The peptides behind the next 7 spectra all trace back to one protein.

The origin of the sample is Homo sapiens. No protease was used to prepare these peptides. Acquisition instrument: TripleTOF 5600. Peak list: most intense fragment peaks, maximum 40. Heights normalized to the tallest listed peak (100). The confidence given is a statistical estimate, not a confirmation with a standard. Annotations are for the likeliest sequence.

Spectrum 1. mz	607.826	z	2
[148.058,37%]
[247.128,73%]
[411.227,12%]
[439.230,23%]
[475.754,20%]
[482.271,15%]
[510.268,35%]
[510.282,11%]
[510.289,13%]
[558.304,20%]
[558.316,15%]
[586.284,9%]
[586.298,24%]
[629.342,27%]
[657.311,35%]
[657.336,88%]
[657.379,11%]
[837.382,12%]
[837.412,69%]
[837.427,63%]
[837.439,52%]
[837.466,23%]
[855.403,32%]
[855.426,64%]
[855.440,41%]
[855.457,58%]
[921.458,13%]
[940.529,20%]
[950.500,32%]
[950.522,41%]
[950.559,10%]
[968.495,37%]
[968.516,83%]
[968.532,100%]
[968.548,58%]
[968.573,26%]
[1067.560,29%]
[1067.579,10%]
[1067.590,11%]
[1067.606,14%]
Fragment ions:
148.058 → y1 +E
247.128 → y2 +V
558.316 → y5 +PTI
439.230 → b6
510.268 → b7 +A
657.336 → b8 +F
855.440 → b10 +PT
968.516 → b11 +I
1067.590 → b12 +V
837.427 → b10-H2O
950.500 → b11-H2O
482.271 → a7
629.342 → a8
940.529 → a11
Sequences that fit:
#1 APVGGGAFPTIVE (very strong, 99%)

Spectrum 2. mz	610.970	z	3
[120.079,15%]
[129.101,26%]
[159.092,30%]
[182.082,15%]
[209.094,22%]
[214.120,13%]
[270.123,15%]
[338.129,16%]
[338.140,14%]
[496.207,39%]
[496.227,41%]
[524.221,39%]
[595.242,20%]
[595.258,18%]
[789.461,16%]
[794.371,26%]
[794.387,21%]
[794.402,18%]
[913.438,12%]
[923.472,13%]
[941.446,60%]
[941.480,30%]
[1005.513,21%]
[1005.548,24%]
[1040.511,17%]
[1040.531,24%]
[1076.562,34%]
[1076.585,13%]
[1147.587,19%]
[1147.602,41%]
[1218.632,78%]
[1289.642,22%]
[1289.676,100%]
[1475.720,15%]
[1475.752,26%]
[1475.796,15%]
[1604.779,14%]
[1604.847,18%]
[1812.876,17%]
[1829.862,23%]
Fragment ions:
789.461 → y7
1005.513 → y9 +SE
1076.562 → y10 +A
1147.602 → y11 +A
1218.632 → y12 +A
1289.676 → y13 +A
1475.752 → y14 +W
1604.779 → y15 +E
794.387 → y15-NH3++
209.094 → b2-H2O
338.140 → b3-H2O
524.221 → b4-H2O
595.258 → b5-H2O
214.120 → internal AAA
159.092 → W immonium
Sequences that fit:
#1 EPEWAAAASEVKEQTKG (very strong, 99%)

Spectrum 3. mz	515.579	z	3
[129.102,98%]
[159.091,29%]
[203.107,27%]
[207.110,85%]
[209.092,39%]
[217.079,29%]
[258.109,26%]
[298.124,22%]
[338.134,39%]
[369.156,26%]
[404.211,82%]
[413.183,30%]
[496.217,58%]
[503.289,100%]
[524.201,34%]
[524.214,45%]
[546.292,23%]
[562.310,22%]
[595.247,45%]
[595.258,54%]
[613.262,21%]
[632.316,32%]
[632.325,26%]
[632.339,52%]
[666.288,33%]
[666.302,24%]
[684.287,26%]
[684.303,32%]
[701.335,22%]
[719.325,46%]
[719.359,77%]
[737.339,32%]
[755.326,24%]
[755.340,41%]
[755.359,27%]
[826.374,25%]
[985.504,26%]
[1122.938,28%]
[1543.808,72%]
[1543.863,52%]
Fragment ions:
404.211 → y3 +KEQ
503.289 → y4 +V
632.325 → y5 +E
719.359 → y6 +S
613.262 → b5
684.303 → b6 +A
755.340 → b7 +A
826.374 → b8 +A
258.109 → y2-H2O
701.335 → y6-H2O
985.504 → y10-H2O
209.092 → b2-H2O
338.134 → b3-H2O
524.214 → b4-H2O
595.247 → b5-H2O
666.288 → b6-H2O
737.339 → b7-H2O
413.183 → internal PEW
159.091 → W immonium
Sequences that fit:
#1 EPEWAAAASEVKEQ (very strong, 99%)

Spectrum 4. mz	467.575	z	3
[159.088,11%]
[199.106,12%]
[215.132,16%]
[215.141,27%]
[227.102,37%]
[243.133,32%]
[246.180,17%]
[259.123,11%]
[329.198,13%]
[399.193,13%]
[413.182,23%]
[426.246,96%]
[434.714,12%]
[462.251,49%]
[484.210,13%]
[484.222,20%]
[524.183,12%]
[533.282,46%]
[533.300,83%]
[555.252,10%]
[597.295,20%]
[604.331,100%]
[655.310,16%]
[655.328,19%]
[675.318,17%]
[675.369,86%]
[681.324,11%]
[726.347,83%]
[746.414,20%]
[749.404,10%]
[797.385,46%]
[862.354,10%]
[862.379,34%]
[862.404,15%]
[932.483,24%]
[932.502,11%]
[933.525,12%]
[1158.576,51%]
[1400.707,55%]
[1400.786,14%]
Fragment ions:
246.180 → y2 +VK
462.251 → y4 +SE
533.300 → y5 +A
604.331 → y6 +A
675.369 → y7 +A
746.414 → y8 +A
932.483 → y9 +W
1158.576 → y11 +PE
243.133 → b2 +LE
655.310 → b5 +PEW
726.347 → b6 +A
797.385 → b7 +A
215.141 → a2
1400.707 → precursor
199.106 → internal EP-CO
227.102 → internal EP
413.182 → internal PEW
484.222 → internal PEWA
Sequences that fit:
#1 LEPEWAAAASEVK (very strong, 99%)

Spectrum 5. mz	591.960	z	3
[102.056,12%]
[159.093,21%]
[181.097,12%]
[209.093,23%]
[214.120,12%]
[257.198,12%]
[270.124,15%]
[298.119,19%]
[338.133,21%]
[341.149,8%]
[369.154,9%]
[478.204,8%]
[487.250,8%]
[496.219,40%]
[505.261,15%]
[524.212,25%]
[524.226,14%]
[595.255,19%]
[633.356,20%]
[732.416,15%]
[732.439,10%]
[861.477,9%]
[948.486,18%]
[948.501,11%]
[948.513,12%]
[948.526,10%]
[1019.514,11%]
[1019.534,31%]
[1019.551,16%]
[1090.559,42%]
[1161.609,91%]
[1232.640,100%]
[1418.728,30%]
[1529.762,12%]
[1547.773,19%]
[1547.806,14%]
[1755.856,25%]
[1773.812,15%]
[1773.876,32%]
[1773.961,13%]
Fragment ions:
505.261 → y4
633.356 → y5 +K
732.416 → y6 +V
861.477 → y7 +E
948.501 → y8 +S
1019.534 → y9 +A
1090.559 → y10 +A
1161.609 → y11 +A
1232.640 → y12 +A
1418.728 → y13 +W
1547.773 → y14 +E
487.250 → y4-H2O
1529.762 → y14-H2O
209.093 → b2-H2O
338.133 → b3-H2O
524.212 → b4-H2O
595.255 → b5-H2O
102.056 → a1
214.120 → internal AAA
159.093 → W immonium
Sequences that fit:
#1 EPEWAAAASEVKEQTK (very strong, 99%)

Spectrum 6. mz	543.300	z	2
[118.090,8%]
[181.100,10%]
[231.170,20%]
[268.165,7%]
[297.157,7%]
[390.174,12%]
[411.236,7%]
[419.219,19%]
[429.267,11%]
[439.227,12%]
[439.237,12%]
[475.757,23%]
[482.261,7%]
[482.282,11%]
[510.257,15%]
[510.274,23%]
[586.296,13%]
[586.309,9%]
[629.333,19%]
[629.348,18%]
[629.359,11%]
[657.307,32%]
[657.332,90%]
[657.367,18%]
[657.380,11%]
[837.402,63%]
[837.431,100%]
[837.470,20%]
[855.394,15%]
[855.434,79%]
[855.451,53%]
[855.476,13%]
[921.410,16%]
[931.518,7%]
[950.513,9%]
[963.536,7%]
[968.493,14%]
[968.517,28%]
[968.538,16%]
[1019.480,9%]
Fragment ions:
231.170 → y2 +IV
429.267 → y4 +PT
268.165 → b3 +APV
439.227 → b6 +GGG
657.332 → b8 +AF
855.434 → b10 +PT
968.517 → b11 +I
629.359 → y6-H2O
837.431 → b10-H2O
950.513 → b11-H2O
411.236 → a6
Sequences that fit:
#1 APVGGGAFPTIV (very strong, 99%)

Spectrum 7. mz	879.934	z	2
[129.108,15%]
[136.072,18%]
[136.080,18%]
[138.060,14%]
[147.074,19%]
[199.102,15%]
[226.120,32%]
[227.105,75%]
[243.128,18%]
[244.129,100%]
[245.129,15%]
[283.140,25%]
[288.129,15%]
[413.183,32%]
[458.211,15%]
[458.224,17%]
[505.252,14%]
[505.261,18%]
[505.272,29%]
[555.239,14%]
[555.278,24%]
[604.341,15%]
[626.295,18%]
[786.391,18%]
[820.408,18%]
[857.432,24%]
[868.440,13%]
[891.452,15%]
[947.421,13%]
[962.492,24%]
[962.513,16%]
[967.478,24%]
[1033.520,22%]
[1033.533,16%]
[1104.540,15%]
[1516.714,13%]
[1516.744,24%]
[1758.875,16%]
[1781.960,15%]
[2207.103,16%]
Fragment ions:
505.261 → y4
604.341 → y5 +V
820.408 → y7 +SE
891.452 → y8 +A
962.492 → y9 +A
1033.520 → y10 +A
1104.540 → y11 +A
1516.714 → y14 +PEW
Sequences that fit:
#1 LEPEWAAAASEVKEQT (very strong, 99%)

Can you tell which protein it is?
Protein disulfide-isomerase A6 (PDIA6, Q15084).

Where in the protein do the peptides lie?
LEPEWAAAASEVK (196-208), LEPEWAAAASEVKEQT (196-211), EPEWAAAASEVKEQ (197-210), EPEWAAAASEVKEQTK (197-212), EPEWAAAASEVKEQTKG (197-213), APVGGGAFPTIV (396-407), APVGGGAFPTIVE (396-408).

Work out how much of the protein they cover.
Sequence coverage is 7% (31 of 440 residues).